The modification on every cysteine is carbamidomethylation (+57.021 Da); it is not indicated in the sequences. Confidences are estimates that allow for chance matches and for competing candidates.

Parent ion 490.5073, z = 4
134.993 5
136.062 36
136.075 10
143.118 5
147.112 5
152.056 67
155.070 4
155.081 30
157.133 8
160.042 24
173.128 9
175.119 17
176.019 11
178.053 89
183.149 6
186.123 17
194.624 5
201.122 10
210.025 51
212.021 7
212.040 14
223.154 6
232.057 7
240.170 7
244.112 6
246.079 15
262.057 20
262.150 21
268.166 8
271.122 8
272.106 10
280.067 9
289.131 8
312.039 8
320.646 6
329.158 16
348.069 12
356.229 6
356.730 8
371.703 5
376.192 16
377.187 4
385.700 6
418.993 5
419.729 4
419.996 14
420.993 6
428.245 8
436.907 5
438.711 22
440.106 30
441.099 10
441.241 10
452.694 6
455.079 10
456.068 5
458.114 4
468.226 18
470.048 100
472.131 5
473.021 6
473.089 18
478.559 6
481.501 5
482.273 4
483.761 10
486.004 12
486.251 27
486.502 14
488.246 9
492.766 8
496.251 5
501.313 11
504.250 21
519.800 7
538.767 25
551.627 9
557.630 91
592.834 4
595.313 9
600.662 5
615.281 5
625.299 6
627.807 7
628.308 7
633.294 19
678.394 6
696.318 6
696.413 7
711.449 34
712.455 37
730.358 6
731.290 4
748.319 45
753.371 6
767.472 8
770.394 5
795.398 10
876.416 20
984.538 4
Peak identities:
136.06: b2-18(2+)
175.12: y1
244.11: y4-17(2+)
262.15: y2
271.12: b2-18
272.11: b2-17
289.13: b2
320.65: b5-17(2+)
329.16: b5(2+)
376.19: y3
377.19: b6-17(2+)
385.70: b6(2+)
438.71: y7(2+)
482.27: int PRDI
483.76: b8-18(2+)
486.00: precursor-18(4+)
486.25: precursor-17(4+)
486.50: precursor-17(4+) M+1
488.25: y8(2+)
492.77: b8(2+)
504.25: y4
538.77: y9(2+)
557.63: y14(3+)
595.31: y10(2+)
615.28: y5-18
633.29: y5
731.29: y6-17
748.32: y6
753.37: b6-17
770.39: b6
876.42: y7
984.54: b8
Suggested sequence: CKPRDIITVKDEQNSR
Est. probability: 0.99
Also possible: none found
Mods: only the fixed ones; Theoretical neutral mass: 1958.0004 Da; Bonds covered: 12 of 15; Protein: Small ribosomal subunit protein uS4c (rps4, P56799); Residues: 130-145; Protein's organism: Arabidopsis thaliana; Neutral mass: 1958.000 Da; Order taken from the database: C1-K2, P3-D5

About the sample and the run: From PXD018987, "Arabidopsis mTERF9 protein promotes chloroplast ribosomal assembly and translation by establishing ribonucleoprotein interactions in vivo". In terms of species, the sample is from Arabidopsis thaliana. Source instrument: Q Exactive.